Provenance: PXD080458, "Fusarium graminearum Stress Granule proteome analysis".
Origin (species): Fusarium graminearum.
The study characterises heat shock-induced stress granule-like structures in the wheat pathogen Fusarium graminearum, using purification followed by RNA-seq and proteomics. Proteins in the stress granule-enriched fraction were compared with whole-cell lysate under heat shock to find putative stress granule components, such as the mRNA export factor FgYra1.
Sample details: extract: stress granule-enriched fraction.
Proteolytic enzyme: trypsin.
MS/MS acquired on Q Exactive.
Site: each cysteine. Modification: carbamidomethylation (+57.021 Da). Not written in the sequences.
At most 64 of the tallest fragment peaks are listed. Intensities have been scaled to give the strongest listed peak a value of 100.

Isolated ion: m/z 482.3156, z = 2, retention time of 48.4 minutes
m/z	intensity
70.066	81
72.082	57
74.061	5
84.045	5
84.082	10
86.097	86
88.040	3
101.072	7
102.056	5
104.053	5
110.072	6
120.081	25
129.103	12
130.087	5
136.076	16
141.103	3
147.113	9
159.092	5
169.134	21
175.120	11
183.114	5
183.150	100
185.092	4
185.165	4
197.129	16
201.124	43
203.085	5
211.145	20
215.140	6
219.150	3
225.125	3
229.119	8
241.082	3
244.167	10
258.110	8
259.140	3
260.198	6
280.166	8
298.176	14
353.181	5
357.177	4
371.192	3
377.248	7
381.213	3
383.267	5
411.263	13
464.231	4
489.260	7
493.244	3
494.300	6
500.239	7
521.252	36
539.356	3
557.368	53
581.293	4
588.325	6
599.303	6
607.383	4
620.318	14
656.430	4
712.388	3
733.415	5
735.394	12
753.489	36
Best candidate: PIPVPSLIK
Certainty: 0.98
Mods: none | Error: +0.2 ppm | Explained intensity: 70% | Species: Gibberella zeae | Precursor neutral mass: 962.617 Da | Order not fixed by the main ion series: P1-I2, P5-L7
Annotation:
- 147.113: y1
- 260.198: y2
- 557.368: y5
- 656.430: y6
- 753.489: y7
- 377.248: y7++
- 211.145: b2
- 129.103: y1-H2O
- 130.087: y1-NH3
- 539.356: y5-H2O
- 183.150: a2
- 169.134: int PV-CO
- 183.114: int SL-H2O
- 185.092: int PS
- 197.129: int PV
- 201.124: int SL
- 280.166: int PSL-H2O
- 298.176: int PSL
- 381.213: int PVPS
- 411.263: int PSLI
- 494.300: int PVPSL
- 607.383: int PVPSLI
- 70.066: imm P
- 72.082: imm V
- 84.082: imm K-NH3
- 86.097: imm L/I